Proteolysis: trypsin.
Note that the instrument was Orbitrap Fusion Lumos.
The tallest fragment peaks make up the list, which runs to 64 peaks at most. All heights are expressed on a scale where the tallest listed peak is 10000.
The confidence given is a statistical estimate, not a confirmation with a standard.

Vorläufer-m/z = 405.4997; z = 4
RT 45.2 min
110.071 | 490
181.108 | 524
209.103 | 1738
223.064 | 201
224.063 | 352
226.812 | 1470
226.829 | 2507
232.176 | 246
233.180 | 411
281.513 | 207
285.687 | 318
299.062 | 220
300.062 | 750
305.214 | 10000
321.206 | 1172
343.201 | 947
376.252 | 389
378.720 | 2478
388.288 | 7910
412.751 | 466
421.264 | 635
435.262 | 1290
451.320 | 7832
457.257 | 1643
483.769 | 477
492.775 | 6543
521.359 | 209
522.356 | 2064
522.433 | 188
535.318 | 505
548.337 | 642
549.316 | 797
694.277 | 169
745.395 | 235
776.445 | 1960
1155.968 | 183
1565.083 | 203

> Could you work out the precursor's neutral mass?
1617.970 Da, calculated as (m/z − 1.00728) × 4.

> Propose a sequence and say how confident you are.
AHK(tmtpro)DLDLAK(tmtpro)
Confidence: almost certain

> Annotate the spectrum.
110.071 is imm(H) | 181.108 is a2 | 209.103 is b2 | 305.214 is tag ion | 321.206 is b3^2 | 378.720 is b4^2 | 435.262 is b5^2 | 451.320 is y1 | 483.769 is b6-18^2 | 492.775 is b6^2 | 522.356 is y2 | 548.337 is internal K(tmtpro)D | 549.316 is b7^2 | 776.445 is internal K(tmtpro)DLD

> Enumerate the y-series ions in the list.
y1 and y2.

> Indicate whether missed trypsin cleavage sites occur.
1: after K3.

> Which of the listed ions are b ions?
b2, b3, b4, b5, b6 and b7.

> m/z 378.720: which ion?
m/z 378.720 is b4^2: the first 4 residues (AHKD), charge 2+.